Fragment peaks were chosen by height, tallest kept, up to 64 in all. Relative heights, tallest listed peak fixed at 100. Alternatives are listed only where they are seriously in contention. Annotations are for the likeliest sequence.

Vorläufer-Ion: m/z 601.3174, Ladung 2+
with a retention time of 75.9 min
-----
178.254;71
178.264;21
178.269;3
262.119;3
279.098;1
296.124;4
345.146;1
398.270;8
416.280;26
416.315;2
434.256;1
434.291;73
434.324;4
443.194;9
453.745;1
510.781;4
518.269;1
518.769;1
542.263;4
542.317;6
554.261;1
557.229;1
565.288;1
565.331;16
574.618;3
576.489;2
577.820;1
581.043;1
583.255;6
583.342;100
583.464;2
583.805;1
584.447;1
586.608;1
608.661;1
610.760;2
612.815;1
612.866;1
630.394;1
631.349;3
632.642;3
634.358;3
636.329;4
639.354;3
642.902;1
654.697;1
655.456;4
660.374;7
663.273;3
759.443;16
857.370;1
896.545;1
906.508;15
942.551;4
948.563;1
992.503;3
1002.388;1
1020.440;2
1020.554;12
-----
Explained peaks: {"279.098": "y2-NH3", "296.124": "y2", "443.194": "y3", "510.781": "b9^2", "542.263": "y4", "660.374": "b6", "759.443": "b7", "906.508": "b8", "1020.554": "b9"}
Putative peptide: KLGFDVVFNY
ID confidence: good
Modified residues: none | Formula: C59H84N12O15 | Theoretical neutral mass: 1200.6179 Da | Mass error: +1.9 ppm | Intensity explained: 15% | Bond coverage: 4 of 9 | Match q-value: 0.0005 | Protein match: Prostaglandin reductase 1 (PTGR1, Q14914) | Position in protein: 184-193 | Species: Homo sapiens

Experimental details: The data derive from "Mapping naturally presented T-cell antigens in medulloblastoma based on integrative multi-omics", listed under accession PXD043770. The biological material was derived from Homo sapiens. The sample: material: brain tumor tissue; clinical group: medulloblastoma; extract: HLA class I immunoprecipitation (W6/32). No enzymatic digestion preceded the measurement of these peptides. The peptide ions were fragmented by CID; the mass spectrometer was Orbitrap Fusion Lumos.